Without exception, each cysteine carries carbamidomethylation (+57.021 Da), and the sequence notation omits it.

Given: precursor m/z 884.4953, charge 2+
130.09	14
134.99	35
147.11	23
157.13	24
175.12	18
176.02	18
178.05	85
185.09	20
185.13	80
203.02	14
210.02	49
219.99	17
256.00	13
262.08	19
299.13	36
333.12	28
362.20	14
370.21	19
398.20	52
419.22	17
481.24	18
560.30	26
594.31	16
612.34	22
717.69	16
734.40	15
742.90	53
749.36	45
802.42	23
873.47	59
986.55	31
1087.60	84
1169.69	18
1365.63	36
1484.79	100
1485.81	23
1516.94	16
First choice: IAVPSNVTIALEGQDLK (prob. 0.99)
Molecular formula: C78H134N20O26 | Share of listed intensity explained: 52% | Bond coverage: 8 of 16 | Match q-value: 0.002 | Measured neutral mass: 1766.976 Da | Cleavage: one end was not made by the enzyme
Fragment matches: y1-NH3 at 130.09 | y1 at 147.11 | a2 at 157.13 | int. PS at 185.09 | b2 at 185.13 | int. PSN at 299.13 | int. VPSN at 398.20 | y5 at 560.30 | y14^2 at 742.90 | y7 at 802.42 | y8 at 873.47 | y9 at 986.55 | y10 at 1087.60 | y14 at 1484.79

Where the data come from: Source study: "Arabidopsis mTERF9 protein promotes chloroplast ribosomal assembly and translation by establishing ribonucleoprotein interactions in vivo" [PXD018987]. The specimen is from Arabidopsis thaliana. Proteolysis: trypsin. The experiment used Q Exactive as its mass spectrometer.